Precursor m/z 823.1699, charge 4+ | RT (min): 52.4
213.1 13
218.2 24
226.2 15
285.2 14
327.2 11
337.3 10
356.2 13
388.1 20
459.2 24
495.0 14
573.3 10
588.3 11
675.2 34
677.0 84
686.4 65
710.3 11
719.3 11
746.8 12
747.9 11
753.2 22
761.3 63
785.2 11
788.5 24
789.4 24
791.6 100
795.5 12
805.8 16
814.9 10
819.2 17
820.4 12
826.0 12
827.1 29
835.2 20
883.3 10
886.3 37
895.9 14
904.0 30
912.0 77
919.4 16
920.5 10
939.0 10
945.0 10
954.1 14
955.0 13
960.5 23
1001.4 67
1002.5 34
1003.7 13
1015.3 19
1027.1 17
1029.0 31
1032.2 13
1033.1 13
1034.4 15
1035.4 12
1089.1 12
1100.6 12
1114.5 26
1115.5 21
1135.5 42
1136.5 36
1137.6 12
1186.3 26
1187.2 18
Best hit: IVADRDTDDILGVHMIGPHVTDMISEAGLAK
Reliability: confident, 99%
Modified residues: none
Chemical formula: C141H233N39O47S2
Monoisotopic mass: 3288.6482 Da
Precursor error: +0.7 ppm
Share of listed intensity explained: 44%
Protein: Dihydrolipoyl dehydrogenase (bfmBC, P54533)
Position in protein: 407-437
Taxon: Bacillus subtilis
Neutral mass: 3288.650 Da
Interpreted peaks: 213.1 [b2], 218.2 [y2], 388.1 [y4], 459.2 [y5], 588.3 [y6], 675.2 [y7], 686.4 [y13^2 or b19^3], 761.3 [b14^2], 788.5 [y8], 886.3 [b8], 919.4 [y9], 920.5 [y9+i], 954.1 [y18^2], 1001.4 [b9], 1002.5 [b9+i], 1003.7 [y19^2], 1032.2 [y20^2], 1034.4 [y10], 1114.5 [b10], 1115.5 [b10+i], 1135.5 [y11], 1136.5 [y11+i], 1186.3 [b22^2]

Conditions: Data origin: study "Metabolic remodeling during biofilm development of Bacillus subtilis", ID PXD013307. Sample from Bacillus subtilis subsp. subtilis NCIB 3610 = ATCC 6051 = DSM 10. Experimental condition: strain: NCIB 3610; material: pellicle biofilm cells; time: 28 h. Digestion: trypsin. For these spectra the fragmentation method was HCD. Expect fragment mass errors of up to 0.5 m/z.